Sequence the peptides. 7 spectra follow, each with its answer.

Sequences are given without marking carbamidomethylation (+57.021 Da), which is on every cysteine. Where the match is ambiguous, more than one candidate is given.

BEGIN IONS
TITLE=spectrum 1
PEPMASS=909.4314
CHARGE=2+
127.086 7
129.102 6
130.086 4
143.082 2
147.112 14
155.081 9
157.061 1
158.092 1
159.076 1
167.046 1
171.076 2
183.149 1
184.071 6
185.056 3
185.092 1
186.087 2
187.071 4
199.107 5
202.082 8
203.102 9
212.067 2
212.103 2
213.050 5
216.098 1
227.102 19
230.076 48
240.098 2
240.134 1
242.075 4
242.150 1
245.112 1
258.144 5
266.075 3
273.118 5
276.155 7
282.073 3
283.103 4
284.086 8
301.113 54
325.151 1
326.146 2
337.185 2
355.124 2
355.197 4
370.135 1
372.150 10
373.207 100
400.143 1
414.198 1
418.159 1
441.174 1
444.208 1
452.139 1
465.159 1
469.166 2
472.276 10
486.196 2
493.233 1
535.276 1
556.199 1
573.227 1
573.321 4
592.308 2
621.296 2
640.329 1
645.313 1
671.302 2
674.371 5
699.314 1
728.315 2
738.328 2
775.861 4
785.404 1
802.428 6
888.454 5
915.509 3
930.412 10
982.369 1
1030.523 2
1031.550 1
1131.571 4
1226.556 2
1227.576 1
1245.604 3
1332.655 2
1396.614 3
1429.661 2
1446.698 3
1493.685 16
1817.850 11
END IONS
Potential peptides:
1. NDAANSNTDIQTTVPEK (confidence 0.99)
PTMs: none; Chemical formula: C73H120N22O32; Calculated mass: 1816.8439 Da; Precursor mass error: +2.4 ppm; Bond coverage: 13 of 16
Peak annotations:
373.207 y3
301.113 b3
230.076 b2
227.102 internal PE
147.112 y1
1817.850 precursor
372.150 b4
472.276 y4
203.102 internal TT
202.082 a2
284.086 b3-NH3
276.155 y2
129.102 y1-H2O
802.428 y7
674.371 y6
199.107 internal PE-CO
258.144 y2-H2O
273.118 a3
213.050 b2-NH3
283.103 b3-H2O
130.086 y1-NH3
187.071 internal DA
573.321 y5
355.197 y3-H2O
915.509 y8
1446.698 y13
186.087 internal AN
469.166 b5-NH3
355.124 b4-NH3
1332.655 y12
143.082 internal AA
212.067 b2-H2O
1429.661 y13-NH3
486.196 b5
556.199 b6-NH3
573.227 b6
242.150 internal IQ
216.098 internal NT
785.404 y7-NH3
418.159 internal SNTD
159.076 internal DA-CO
444.208 internal NTDI
158.092 internal AN-CO
185.092 internal TT-H2O

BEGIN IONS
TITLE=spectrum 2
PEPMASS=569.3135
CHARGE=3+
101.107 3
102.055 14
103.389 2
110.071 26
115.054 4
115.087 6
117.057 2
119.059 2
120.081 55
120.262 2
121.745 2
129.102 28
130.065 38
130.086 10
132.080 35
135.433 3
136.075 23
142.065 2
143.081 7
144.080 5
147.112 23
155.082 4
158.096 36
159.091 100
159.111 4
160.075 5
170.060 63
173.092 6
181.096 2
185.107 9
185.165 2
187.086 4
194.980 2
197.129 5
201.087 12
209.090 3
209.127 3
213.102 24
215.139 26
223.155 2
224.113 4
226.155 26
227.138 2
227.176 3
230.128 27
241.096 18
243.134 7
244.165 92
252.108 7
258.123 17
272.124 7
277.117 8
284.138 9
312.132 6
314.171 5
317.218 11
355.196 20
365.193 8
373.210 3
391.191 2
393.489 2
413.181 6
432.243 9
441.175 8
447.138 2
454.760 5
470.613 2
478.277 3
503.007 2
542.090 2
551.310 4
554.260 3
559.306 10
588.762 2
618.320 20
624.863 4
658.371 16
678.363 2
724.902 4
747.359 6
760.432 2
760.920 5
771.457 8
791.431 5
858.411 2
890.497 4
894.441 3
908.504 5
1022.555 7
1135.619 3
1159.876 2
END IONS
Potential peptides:
1. WAAELLNHLVSVEPK (confidence 0.99)
PTMs: none; Chemical formula: C79H124N20O22; Calculated mass: 1704.9199 Da; Precursor mass error: -0.7 ppm; Bond coverage: 12 of 14
Peak annotations:
159.091 W immonium
244.165 y2
129.102 y1-H2O
230.128 a2
110.071 H immonium
226.155 y2-H2O
147.112 y1
355.196 y3-H2O
258.123 b2
658.371 y6
102.055 E immonium
130.086 y1-NH3
559.306 y5
771.457 y7
365.193 internal LNH
272.124 internal AAE
1022.555 y9
314.171 internal AEL
908.504 y8
454.760 y8²⁺
624.863 y11²⁺
890.497 y8-H2O
724.902 y13²⁺
101.107 K immonium
1135.619 y10
478.277 internal LLNH
373.210 y3
760.432 y14²⁺
227.138 y2-NH3

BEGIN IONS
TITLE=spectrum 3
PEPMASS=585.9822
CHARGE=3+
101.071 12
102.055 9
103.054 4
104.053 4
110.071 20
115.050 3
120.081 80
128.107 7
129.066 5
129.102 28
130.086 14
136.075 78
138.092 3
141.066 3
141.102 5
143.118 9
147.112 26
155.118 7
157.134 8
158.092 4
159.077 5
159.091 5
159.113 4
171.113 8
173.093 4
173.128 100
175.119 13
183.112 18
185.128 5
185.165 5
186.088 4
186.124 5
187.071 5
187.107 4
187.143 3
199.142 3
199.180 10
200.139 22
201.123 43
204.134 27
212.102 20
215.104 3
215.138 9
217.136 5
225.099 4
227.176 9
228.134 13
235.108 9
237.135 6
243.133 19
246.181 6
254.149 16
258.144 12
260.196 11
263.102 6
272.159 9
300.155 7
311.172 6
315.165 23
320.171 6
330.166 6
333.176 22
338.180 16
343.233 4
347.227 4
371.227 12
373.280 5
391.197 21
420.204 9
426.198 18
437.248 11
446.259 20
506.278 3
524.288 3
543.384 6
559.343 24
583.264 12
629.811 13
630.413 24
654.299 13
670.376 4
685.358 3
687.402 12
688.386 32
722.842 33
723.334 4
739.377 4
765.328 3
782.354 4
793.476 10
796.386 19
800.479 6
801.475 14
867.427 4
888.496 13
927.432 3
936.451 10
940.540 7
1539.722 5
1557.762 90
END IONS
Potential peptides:
1. NLYPNVDFYSGIILK (confidence 0.99)
PTMs: none; Chemical formula: C84H126N18O23; Calculated mass: 1754.9243 Da; Precursor mass error: +0.3 ppm; Bond coverage: 9 of 14
Peak annotations:
120.081 F immonium
136.075 Y immonium
129.102 y1-H2O
147.112 y1
630.413 y6
200.139 a2
391.197 b3
426.198 internal PNVD
130.086 y1-NH3
228.134 b2
258.144 internal SGI
371.227 internal SGII
260.196 y2
793.476 y7
940.540 y8
543.384 y5
311.172 internal PNV
373.280 y3
187.143 y3²⁺

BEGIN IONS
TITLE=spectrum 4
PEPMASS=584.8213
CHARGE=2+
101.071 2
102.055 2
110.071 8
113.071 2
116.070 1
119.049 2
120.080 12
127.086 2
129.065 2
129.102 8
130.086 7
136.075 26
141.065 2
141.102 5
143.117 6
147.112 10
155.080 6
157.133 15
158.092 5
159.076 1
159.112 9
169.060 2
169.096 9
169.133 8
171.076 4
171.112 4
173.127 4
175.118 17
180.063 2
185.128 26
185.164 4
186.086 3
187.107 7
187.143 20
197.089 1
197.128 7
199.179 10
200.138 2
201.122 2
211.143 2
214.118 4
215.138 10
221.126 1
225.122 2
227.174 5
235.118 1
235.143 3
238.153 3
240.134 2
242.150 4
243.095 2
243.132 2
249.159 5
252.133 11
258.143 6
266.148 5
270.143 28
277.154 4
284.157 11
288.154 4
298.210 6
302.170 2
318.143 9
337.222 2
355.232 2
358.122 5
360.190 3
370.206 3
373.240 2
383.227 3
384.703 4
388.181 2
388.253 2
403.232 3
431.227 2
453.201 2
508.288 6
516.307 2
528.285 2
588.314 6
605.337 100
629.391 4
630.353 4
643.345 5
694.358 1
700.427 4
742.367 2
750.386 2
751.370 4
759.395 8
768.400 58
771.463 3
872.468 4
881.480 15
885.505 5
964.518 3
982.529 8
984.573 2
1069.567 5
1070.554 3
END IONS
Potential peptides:
1. VSTIYPGYIR (confidence 0.99)
PTMs: none; Chemical formula: C55H85N13O15; Calculated mass: 1167.6288 Da; Precursor mass error: -0.7 ppm; Bond coverage: 7 of 9
Peak annotations:
605.337 y5
768.400 y6
270.143 b3-H2O
136.075 Y immonium
187.143 internal TI-CO
175.118 y1
881.480 y7
284.157 internal STI-H2O
215.138 internal TI
159.112 a2
318.143 internal YPG
169.096 b2-H2O
982.529 y8
197.128 internal TI-H2O
187.107 b2
155.080 internal PG
588.314 y5-NH3
508.288 y4
158.092 y1-NH3
249.159 internal IY-CO
643.345 b6-H2O
1069.567 y9
288.154 b3
751.370 y6-NH3
384.703 y6²⁺
277.154 internal IY
383.227 b4-H2O
964.518 y8-H2O
302.170 internal STI
127.086 internal PG-CO
431.227 internal IYPG

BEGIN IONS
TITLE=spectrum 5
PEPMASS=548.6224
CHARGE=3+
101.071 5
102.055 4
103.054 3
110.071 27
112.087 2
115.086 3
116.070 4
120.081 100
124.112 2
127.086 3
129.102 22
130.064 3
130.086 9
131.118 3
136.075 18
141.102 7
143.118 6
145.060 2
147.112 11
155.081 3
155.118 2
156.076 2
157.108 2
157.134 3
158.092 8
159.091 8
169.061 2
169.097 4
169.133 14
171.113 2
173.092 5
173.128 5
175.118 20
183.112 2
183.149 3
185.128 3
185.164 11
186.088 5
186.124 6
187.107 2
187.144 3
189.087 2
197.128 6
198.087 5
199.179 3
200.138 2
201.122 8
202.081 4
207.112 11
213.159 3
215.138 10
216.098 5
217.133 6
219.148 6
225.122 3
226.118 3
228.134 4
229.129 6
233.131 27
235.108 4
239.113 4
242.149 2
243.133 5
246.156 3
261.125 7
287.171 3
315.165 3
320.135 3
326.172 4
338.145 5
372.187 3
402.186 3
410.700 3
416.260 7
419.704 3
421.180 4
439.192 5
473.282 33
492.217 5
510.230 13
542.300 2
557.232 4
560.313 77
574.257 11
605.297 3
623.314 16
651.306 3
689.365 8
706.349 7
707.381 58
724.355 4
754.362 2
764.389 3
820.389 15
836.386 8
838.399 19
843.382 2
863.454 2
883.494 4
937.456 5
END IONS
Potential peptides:
1. AEHTALTNVFSGGLAR (confidence 0.99)
PTMs: none; Chemical formula: C71H114N22O23; Calculated mass: 1642.8427 Da; Precursor mass error: +1.6 ppm; Bond coverage: 12 of 15
Peak annotations:
120.081 F immonium
560.313 y6
707.381 y7
473.282 y5
110.071 H immonium
175.118 y1
838.399 b8
623.314 b6
820.389 b8-H2O
510.230 b5
207.112 internal FS-CO
215.138 internal LT
158.092 y1-NH3
689.365 y7-H2O
416.260 y4
706.349 b7-H2O
143.118 internal GL-CO
229.129 y2-NH3
197.128 internal LT-H2O
492.217 b5-H2O
338.145 b3
439.192 b4
216.098 internal TN
173.092 a2
198.087 internal TN-H2O
235.108 internal FS
228.134 internal GGL
102.055 E immonium
724.355 b7
421.180 b4-H2O
239.113 internal HT
202.081 internal SGG
605.297 b6-H2O
185.128 internal AL
246.156 y2
187.144 internal LT-CO
419.704 b8²⁺
315.165 internal TNV
320.135 b3-H2O
157.134 internal AL-CO
410.700 b8-H2O²⁺
112.087 R-NH3 immonium
242.149 internal GLA
542.300 y6-H2O
171.113 internal GL
145.060 internal SG
157.108 y1-H2O

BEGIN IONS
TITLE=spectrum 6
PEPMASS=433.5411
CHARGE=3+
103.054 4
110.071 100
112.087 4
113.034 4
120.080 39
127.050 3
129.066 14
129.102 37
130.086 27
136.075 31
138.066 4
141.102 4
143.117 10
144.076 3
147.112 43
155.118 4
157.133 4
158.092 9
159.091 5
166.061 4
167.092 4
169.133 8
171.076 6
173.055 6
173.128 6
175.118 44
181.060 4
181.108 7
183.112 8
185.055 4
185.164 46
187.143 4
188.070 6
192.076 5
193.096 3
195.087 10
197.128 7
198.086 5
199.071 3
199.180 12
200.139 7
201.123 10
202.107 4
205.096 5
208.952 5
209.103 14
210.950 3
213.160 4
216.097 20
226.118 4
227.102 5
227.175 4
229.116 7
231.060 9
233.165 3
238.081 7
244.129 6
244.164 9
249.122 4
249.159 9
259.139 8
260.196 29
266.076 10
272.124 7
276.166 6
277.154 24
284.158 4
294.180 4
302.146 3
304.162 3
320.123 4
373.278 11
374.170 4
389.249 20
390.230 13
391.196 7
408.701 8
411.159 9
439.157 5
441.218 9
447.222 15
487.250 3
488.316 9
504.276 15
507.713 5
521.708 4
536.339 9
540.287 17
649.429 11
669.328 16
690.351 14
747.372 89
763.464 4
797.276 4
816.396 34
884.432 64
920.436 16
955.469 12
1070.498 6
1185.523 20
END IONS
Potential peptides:
1. IDDAHGWDLTR (confidence 0.99)
PTMs: none; Chemical formula: C56H83N17O19; Calculated mass: 1297.6051 Da; Precursor mass error: -2.8 ppm; Bond coverage: 10 of 10
Peak annotations:
110.071 H immonium
747.372 y6
884.432 y7
175.118 y1
389.249 y3
1185.523 y10
504.276 y4
690.351 y5
955.469 y8
201.123 a2
158.092 y1-NH3
259.139 y2-NH3
229.116 b2
244.129 y4-NH3²⁺
276.166 y2
1070.498 y9
159.091 W immonium
439.157 internal DDAH
112.087 R-NH3 immonium
487.250 y4-NH3

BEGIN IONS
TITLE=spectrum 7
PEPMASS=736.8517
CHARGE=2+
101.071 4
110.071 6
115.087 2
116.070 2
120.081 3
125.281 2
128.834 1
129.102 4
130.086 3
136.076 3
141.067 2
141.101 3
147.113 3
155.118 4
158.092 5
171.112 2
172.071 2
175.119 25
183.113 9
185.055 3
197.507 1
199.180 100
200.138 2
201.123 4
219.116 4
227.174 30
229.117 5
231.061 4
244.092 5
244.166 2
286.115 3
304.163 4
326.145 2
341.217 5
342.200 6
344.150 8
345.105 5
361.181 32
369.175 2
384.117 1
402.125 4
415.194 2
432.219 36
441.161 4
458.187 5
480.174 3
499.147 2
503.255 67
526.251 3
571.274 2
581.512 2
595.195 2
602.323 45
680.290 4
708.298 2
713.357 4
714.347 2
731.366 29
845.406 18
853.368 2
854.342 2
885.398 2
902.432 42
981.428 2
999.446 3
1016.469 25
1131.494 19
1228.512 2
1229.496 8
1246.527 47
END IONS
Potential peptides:
1. LLDDNGNEVAAGER (confidence 0.99)
PTMs: none; Chemical formula: C59H97N19O25; Calculated mass: 1471.6903 Da; Precursor mass error: -1.0 ppm; Bond coverage: 12 of 13
Peak annotations:
199.180 a2
503.255 y5
1246.527 y12
602.323 y6
902.432 y9
432.219 y4
361.181 y3
227.174 b2
731.366 y7
175.119 y1
1016.469 y10
1131.494 y11
845.406 y8
1229.496 y12-NH3
344.150 y3-NH3
342.200 b3
345.105 internal DDN
244.092 internal NE
158.092 y1-NH3
458.187 internal LDDN
229.117 internal LD
304.163 y2
231.061 internal DD
713.357 y7-H2O
201.123 internal LD-CO
402.125 internal DDNG
999.446 y10-NH3
286.115 internal NGN
415.194 y4-NH3
1228.512 y12-H2O
172.071 internal NG
714.347 y7-NH3
171.112 internal VA
571.274 b5
885.398 y9-NH3
854.342 b8-NH3
853.368 b8-H2O

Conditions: Cleavage enzyme: trypsin. Source instrument: Q Exactive. Processing: isotope clusters collapsed and converted to charge 1; other peaks left as measured.